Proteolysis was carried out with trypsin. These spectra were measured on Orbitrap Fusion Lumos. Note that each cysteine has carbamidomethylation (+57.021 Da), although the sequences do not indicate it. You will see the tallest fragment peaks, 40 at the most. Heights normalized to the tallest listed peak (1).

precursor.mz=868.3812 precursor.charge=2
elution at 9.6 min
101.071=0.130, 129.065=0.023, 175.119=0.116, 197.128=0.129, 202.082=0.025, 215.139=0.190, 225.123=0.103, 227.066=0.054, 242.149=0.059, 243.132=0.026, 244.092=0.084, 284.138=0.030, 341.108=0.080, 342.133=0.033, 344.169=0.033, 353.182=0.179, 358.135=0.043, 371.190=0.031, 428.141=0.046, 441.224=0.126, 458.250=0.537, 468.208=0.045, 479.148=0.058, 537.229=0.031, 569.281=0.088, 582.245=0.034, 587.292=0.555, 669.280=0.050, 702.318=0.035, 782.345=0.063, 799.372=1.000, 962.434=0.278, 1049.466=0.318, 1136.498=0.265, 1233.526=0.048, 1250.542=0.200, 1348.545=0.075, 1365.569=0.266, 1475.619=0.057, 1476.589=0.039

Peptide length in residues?
14 residues long.

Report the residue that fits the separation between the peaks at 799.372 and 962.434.
Spacing 163.062 -> tyrosine (Y), residue mass 163.063.

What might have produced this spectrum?
1. ELQDNSSYPDEPWR | almost certain

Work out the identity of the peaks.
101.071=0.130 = imm(Q), 129.065=0.023 = ?, 175.119=0.116 = y1, 197.128=0.129 = ?, 202.082=0.025 = int(NS), 215.139=0.190 = a2, 225.123=0.103 = b2-H2O, 227.066=0.054 = ?, 242.149=0.059 = int(LQ), 243.132=0.026 = b2, 244.092=0.084 = int(QD), 284.138=0.030 = int(PW), 341.108=0.080 = ?, 342.133=0.033 = ?, 344.169=0.033 = y2-NH3, 353.182=0.179 = b3-H2O, 358.135=0.043 = int(QDN), 371.190=0.031 = b3, 428.141=0.046 = ?, 441.224=0.126 = y3-NH3, 458.250=0.537 = y3, 468.208=0.045 = b4-H2O, 479.148=0.058 = ?, 537.229=0.031 = ?, 569.281=0.088 = y4-H2O, 582.245=0.034 = b5-H2O, 587.292=0.555 = y4, 669.280=0.050 = b6-H2O, 702.318=0.035 = y5, 782.345=0.063 = y6-NH3, 799.372=1.000 = y6, 962.434=0.278 = y7, 1049.466=0.318 = y8, 1136.498=0.265 = y9, 1233.526=0.048 = ?, 1250.542=0.200 = y10, 1348.545=0.075 = y11-NH3, 1365.569=0.266 = y11, 1475.619=0.057 = y12-H2O, 1476.589=0.039 = y12-NH3

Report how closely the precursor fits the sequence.
Compared with the calculated m/z (868.3815), the error amounts to -0.4 ppm.

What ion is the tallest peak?
Peak at m/z 799.372, assigned y6: the last 6 residues (PDEPWR), charge 1+.